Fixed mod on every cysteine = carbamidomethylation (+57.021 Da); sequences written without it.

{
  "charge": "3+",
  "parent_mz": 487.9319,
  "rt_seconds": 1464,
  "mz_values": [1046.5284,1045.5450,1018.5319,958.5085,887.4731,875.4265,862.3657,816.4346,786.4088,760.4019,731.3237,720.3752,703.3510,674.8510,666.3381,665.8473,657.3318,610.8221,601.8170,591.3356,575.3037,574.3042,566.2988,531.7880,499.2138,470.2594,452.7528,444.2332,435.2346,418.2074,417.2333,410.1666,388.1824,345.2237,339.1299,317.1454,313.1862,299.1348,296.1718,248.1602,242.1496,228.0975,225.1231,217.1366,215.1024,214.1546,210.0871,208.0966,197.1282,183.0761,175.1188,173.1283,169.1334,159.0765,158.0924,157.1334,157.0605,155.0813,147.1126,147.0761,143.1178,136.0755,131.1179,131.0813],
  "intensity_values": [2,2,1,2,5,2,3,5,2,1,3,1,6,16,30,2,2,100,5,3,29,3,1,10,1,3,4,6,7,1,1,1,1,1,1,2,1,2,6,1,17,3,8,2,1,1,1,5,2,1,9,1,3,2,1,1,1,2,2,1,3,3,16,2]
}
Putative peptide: LQASSAALERPYR, firm, 99%
Modified residues: none | Theoretical neutral mass: 1460.7736 Da | Mass error: +0.2 ppm | Matched intensity: 79% | Cleavages seen: 10 of 12 | Protein's organism: Mus musculus | Observed mass: 1460.774 Da | Residues the ladder does not order: S5-A6, P11-Y12
Matched peaks: AS-CO internal 131.0813, immonium Y 136.0755, y1-NH3 158.0924, AS internal 159.0765, y1 175.1188, a2 214.1546, b2-NH3 225.1231, b2 242.1496, y4 2+ 296.1718, b3 313.1862, ASSA internal 317.1454, y6 2+ 417.2333, y3-NH3 418.2074, y3 435.2346, y7 2+ 452.7528, y9 2+ 531.7880, y10-H2O 2+ 566.2988, y4-NH3 574.3042, y10 2+ 575.3037, y4 591.3356, y11-H2O 2+ 601.8170, y11 2+ 610.8221, y12-H2O 2+ 665.8473, y12-NH3 2+ 666.3381, y12 2+ 674.8510, y5-NH3 703.3510, y5 720.3752, y6-NH3 816.4346, y7-NH3 887.4731, y8-NH3 958.5085, y9-NH3 1045.5450

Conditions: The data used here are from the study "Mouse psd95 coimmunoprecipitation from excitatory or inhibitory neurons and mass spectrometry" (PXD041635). In terms of species, the sample is from Mus musculus. GFP nanobody immunoisolation; DTT reduction, IAA alkylation, TCA/acetone precipitation, trypsin/LysC digestion, HLB desalting; 20% of peptides analysed by nano-LC-MS/MS on a Q Exactive Plus with an 85 min gradient. Sample details: genotype: PSD95-GFP knock-in, Cre in CaMKII excitatory neurons; neuron type: excitatory; extract: GFP nanobody pull-down of PSD95 complexes. The peptides result from digestion with trypsin. Fragmentation method: HCD.